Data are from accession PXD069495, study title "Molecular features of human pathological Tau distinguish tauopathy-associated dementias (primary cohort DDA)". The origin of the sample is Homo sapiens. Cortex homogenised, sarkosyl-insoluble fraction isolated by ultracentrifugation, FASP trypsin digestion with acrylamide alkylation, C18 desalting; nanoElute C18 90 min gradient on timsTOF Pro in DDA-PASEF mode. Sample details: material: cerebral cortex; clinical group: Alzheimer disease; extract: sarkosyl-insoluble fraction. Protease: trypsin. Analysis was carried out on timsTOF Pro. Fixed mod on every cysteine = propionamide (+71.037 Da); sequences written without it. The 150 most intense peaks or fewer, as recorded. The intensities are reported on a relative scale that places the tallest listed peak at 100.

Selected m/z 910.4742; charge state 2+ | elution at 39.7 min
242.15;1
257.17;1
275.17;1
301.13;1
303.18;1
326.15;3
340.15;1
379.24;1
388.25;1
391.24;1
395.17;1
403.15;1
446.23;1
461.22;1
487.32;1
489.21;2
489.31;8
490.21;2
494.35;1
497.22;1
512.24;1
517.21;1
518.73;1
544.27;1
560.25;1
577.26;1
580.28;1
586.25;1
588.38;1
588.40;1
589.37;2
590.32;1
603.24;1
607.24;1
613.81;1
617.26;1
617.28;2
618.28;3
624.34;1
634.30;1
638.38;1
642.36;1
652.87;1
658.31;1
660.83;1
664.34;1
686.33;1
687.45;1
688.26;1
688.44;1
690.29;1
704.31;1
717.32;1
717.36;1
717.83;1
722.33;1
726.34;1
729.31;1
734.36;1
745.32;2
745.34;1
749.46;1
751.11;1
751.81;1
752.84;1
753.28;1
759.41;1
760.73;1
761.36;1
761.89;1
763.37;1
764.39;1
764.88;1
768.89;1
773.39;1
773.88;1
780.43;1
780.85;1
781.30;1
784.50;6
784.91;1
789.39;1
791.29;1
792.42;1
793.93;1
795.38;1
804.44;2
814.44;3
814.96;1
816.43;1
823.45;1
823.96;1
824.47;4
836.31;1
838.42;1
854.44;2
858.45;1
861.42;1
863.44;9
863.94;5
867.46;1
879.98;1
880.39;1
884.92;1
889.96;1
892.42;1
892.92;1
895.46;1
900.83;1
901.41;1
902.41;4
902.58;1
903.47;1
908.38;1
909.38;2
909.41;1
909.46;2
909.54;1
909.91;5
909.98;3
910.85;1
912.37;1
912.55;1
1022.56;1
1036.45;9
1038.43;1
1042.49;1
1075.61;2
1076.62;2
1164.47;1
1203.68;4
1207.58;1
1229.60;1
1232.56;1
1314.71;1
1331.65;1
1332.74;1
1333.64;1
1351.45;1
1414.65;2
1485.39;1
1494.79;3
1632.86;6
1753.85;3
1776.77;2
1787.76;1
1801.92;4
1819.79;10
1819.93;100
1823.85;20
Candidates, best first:
- STHYQQYQPVVTLQK (firm)
PTMs: none
Matched intensity: 48%
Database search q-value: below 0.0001
Residues whose order the peaks leave open: S1-T2, Q14-K15
Matched peaks: 275.17 -> y(2); 326.15 -> b(3); 388.25 -> y(3); 461.22 -> a(4); 489.21 -> b(4); 489.31 -> y(4); 518.73 -> b(8)^2+; 588.38 -> y(5); 617.28 -> b(5); 638.38 -> int. PVVTLQ; 687.45 -> y(6); 745.32 -> b(6); 764.39 -> b(13)-H2O^2+; 764.88 -> b(13)-H2O^2+ M+1; 773.39 -> b(13)^2+; 784.50 -> y(7); 816.43 -> y(13)^2+; 858.45 -> y(14)-NH3^2+; 880.39 -> a(7); 908.38 -> b(7); 912.55 -> y(8); 1036.45 -> b(8); 1075.61 -> y(9); 1076.62 -> y(9) M+1; 1203.68 -> y(10); 1232.56 -> b(10); 1314.71 -> y(11)-NH3; 1331.65 -> b(11); 1414.65 -> b(12)-H2O; 1494.79 -> y(12); 1819.93 -> parent